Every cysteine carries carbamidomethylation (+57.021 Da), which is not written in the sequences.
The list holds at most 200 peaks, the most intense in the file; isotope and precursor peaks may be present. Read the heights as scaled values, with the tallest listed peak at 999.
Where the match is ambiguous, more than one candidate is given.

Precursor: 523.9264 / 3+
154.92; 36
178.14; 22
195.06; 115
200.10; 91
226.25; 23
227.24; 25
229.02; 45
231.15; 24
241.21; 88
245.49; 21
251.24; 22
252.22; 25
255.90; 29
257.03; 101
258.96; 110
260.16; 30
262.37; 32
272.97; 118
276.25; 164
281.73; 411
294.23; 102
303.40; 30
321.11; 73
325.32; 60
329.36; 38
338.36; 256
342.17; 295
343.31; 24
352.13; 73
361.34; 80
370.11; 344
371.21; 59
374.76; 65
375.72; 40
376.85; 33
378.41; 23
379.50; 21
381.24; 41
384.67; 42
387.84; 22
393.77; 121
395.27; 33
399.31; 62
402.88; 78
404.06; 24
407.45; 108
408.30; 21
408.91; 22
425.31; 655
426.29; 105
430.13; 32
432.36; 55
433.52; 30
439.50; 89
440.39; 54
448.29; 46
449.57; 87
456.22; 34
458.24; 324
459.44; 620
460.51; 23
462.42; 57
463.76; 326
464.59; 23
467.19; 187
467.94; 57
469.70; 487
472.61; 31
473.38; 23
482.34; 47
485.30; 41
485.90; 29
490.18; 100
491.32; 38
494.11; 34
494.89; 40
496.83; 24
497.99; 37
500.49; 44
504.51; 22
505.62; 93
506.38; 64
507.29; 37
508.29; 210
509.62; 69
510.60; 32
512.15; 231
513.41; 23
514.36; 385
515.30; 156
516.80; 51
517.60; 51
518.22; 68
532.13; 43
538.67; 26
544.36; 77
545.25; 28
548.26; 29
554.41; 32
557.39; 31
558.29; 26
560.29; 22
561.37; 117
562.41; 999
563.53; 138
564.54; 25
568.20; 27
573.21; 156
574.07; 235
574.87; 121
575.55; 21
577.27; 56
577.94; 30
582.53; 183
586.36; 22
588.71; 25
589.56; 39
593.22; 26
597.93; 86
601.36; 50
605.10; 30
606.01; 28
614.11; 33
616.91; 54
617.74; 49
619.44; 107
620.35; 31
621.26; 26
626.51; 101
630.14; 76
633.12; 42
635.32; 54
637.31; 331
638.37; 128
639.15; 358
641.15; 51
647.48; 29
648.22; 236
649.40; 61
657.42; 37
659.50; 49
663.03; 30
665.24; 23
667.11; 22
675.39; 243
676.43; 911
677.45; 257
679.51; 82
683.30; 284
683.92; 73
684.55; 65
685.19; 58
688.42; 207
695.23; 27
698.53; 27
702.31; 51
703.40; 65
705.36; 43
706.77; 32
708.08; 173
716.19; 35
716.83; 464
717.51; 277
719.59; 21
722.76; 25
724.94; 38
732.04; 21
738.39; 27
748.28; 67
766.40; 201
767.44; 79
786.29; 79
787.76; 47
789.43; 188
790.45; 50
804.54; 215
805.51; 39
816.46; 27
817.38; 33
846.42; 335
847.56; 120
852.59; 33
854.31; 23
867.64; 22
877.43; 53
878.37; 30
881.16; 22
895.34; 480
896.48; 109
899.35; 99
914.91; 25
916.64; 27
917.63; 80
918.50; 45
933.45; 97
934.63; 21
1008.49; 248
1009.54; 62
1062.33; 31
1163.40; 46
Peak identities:
ion	m/z
b2	195.06
b3-H2O	276.25
y4(2+)	281.73
b3	294.23
y2 or y5(2+)	338.36
b4	407.45
b4 iso1	408.30
y3	425.31
y3 iso1	426.29
y11(3+)	459.44
b12(3+)	463.76
y7(2+)	467.19
b5	508.29
y4	562.41
y4 iso1	563.53
b10(2+) or y9-H2O(2+)	573.21
y9(2+)	582.53
b6	637.31
b6 iso1	638.37
y10(2+)	639.15
y5	675.39
y11(2+)	688.42
y12(2+)	716.83
b7	766.40
b7 iso1	767.44
y6	804.54
y6 iso1	805.51
b8	895.34
b8 iso1	896.48
y7	933.45
y7 iso1	934.63
b9	1008.49
b9 iso1	1009.54
Best hit: HGVLTEEEIHSRY
Posterior probability: 0.99
Modifications: none | Formula: C68H104N20O23 | Calculated monoisotopic mass: 1568.7583 Da | Share of listed intensity explained: 40% | Bonds covered: 11 of 12 | From protein: Glutamine synthetase (glnA_1, A0A136WDX0) | Protein positions: 549-561

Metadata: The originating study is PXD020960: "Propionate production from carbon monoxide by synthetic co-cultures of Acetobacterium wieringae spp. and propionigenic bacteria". The study's record names Acetobacterium wieringae and Anaerotignum neopropionicum DSM 3847. The peptides come from proteins digested with trypsin. The spectra come from LTQ Orbitrap, and fragmentation was by CID. Fragment masses are of low resolution, good to about 0.5 m/z.